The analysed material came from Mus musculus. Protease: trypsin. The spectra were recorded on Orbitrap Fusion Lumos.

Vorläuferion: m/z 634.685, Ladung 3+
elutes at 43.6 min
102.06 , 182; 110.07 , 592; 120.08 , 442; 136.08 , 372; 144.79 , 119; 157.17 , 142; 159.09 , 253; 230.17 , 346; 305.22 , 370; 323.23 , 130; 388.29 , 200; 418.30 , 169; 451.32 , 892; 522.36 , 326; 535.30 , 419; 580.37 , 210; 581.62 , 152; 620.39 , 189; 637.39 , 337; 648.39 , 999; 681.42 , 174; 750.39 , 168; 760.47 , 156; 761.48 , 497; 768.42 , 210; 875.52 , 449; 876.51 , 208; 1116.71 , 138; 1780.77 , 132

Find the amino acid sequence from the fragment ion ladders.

The precursor at m/z 634.685, charge 3+, has a neutral mass of 1901.033 Da.

Start at 19.018 (water plus a proton) and follow the y series from the C-terminus:
y1 451.32: +432.30 = K(+304.21)
y2 522.36: +71.04 = A
y3 637.39: +115.03 = D
y4 768.42: +131.03 = M
Taking the last y ion from MH+ leaves 1133.62 = residues left unassigned

b ladder (N-terminus first), start = proton (1.007):
b2 535.30: +534.29 = a gap that may be E + T, after taking off the terminal +304.21 (this step gives no order)
b3 648.39: +113.09 = L/I
b4 761.48: +113.09 = L/I
b5 875.52: +114.04 = N

From b 875.52, y 768.42 and the neutral mass: 259.11 = a gap that may be C(+57.02) + V, or M + Q (this step gives no order)

What the steps support is [gap 534.29]LLN[gap 259.11]MDAK(tmtpro); they leave the rest open. I and L are not distinguished.

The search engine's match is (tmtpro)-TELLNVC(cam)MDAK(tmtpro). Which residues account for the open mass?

The gap of 534.29 is (tmtpro)-TE, calculated 534.297.
The gap of 259.11 is VC(cam), calculated 259.099.
The peptide's calculated mass is 1901.025 Da.

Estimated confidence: very strong
Fragment matches: b3 648.39 | y1 451.32 | b4 761.48 | b5 875.52 | b2 535.30 | tag ion 305.22 | y3 637.39 | y2 522.36 | y4 768.42 | a3 620.39 | imm(E) 102.06